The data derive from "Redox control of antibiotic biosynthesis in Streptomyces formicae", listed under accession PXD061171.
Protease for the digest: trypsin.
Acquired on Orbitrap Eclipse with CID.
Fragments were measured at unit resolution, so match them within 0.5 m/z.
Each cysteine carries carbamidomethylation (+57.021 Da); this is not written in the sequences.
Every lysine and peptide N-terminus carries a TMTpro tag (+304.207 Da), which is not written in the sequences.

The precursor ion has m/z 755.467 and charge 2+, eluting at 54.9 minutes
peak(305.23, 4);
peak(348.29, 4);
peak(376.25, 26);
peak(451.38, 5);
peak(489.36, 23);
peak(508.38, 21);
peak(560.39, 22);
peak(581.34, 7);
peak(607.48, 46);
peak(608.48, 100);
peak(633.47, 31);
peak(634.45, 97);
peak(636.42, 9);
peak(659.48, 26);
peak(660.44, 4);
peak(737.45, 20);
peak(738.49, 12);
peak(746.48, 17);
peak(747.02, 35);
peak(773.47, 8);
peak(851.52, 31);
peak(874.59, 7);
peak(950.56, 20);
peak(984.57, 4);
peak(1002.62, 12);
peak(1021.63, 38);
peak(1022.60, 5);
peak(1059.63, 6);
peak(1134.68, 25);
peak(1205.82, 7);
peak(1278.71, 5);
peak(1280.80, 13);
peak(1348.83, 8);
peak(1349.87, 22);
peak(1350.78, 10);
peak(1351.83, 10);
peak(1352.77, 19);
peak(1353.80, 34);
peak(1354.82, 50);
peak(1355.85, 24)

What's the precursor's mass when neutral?
Take the m/z, subtract 1.00728, multiply what remains by 2, and you get 1508.919 Da.

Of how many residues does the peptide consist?
Length: 9 residues.

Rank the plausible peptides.
  AIAVNTQGK - 0.99

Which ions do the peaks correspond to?
* 451.38 = y1+
* 508.38 = y2+
* 636.42 = y3+
* 737.45 = y4+
* 851.52 = y5+
* 950.56 = y6+
* 1021.63 = y7+
* 1134.68 = y8+
* 376.25 = b1+
* 489.36 = b2+
* 560.39 = b3+
* 659.48 = b4+
* 773.47 = b5+
* 874.59 = b6+
* 1002.62 = b7+
* 1059.63 = b8+
* 984.57 = b7-H2O+
* 348.29 = a1+
* 746.48 = prec-H2O++
* 660.44 = b4+ 13C
* 738.49 = y4+ 13C
* 1022.60 = y7+ 13C